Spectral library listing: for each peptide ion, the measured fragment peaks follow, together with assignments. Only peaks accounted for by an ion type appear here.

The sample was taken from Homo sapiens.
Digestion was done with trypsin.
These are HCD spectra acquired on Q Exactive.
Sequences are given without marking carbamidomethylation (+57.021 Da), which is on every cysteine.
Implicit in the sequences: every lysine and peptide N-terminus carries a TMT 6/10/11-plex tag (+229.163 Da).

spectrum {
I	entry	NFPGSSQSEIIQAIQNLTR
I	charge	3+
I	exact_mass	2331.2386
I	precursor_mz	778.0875
# Ion m/z,Int.,assignment
120.0810,16.6,immonium F
175.1190,33.5,y_1
198.0875,20.0,internal-SQ-H2O
199.0715,17.3,internal-SE-H2O
216.0981,23.5,internal-SQ
217.0822,10.0,internal-SE
228.1345,13.6,internal-NL
230.1702,50.6,intact tag
242.1500,17.8,internal-IQ
243.1087,7.4,internal-QN
259.1400,10.9,y_2-NH3
276.1667,16.7,y_2
311.1712,8.4,internal-NLT-H2O
313.1870,18.1,internal-IQA
329.1824,7.4,internal-NLT
344.2130,35.8,b_1
356.1927,11.2,internal-IQN
389.2517,9.0,y_3
463.2848,14.6,a_2
486.2660,10.0,y_4-NH3
491.2815,100.0,b_2
503.2923,20.7,y_4
614.3289,8.9,y_5-NH3
631.3520,33.4,y_5
645.3567,44.9,b_4
704.3923,11.5,a_5
714.3766,9.9,b_5-H2O
732.3879,43.3,b_5
744.4366,41.7,y_6
801.4058,14.4,b_6-H2O
815.4736,68.9,y_7
819.4203,37.6,b_6
926.5066,23.3,y_8-NH3
943.5320,68.9,y_8
947.4747,23.8,b_7
1016.4990,9.5,b_8-H2O
1034.5118,8.4,b_8
1056.6165,52.3,y_9
1135.5599,9.4,a_9
1163.5522,75.6,b_9
1169.6985,15.5,y_10
1276.6394,13.5,b_10
1385.7781,7.1,y_12
}
Est. probability: 0.99

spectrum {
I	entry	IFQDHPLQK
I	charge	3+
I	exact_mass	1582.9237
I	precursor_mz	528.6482
# Ion m/z,Int.,assignment
120.0811,5.5,immonium F
183.1491,28.0,internal-PL-CO
211.1441,9.2,internal-PL
230.1700,52.4,intact tag
235.1186,3.8,internal-HP
244.1574,2.2,y_2-NH3^2+
315.2595,11.9,a_1
339.2025,2.1,internal-PLQ
343.2539,24.7,b_1
357.7389,5.7,y_4^2+
376.2754,39.3,y_1
426.7318,2.7,b_5-H2O^2+
435.7366,17.6,b_5^2+
462.3281,1.3,a_2
484.2640,3.0,b_6^2+
486.3246,7.0,y_2-H2O
487.3063,17.2,y_2-NH3
490.3222,17.6,b_2
504.3342,59.7,y_2
590.3863,3.1,a_3
617.4180,36.5,y_3
618.3760,12.1,b_3
714.4707,39.1,y_4
733.4078,100.0,b_4
842.4719,11.4,a_5
852.4544,4.1,b_5-H2O
870.4659,13.6,b_5
}
Est. probability: 0.99

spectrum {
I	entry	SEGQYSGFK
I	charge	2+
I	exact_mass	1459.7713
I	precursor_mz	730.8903
# Ion m/z,Int.,assignment
120.0804,4.2,immonium F
186.0872,4.0,internal-GQ
230.1699,100.0,intact tag
289.2064,5.0,a_1
317.2018,18.4,b_1
376.2747,32.7,y_1
418.2503,7.3,a_2
446.2443,14.8,b_2
503.2660,17.5,b_3
523.3446,4.9,y_2
580.3647,21.5,y_3
631.3247,29.5,b_4
667.3965,23.2,y_4
721.8840,7.7,parent-H2O^2+
766.3912,14.8,a_5
794.3876,21.4,b_5
830.4539,23.9,y_5
881.4203,14.0,b_6
938.4400,7.2,b_7
1015.5408,21.4,y_7
}
Est. probability: 0.99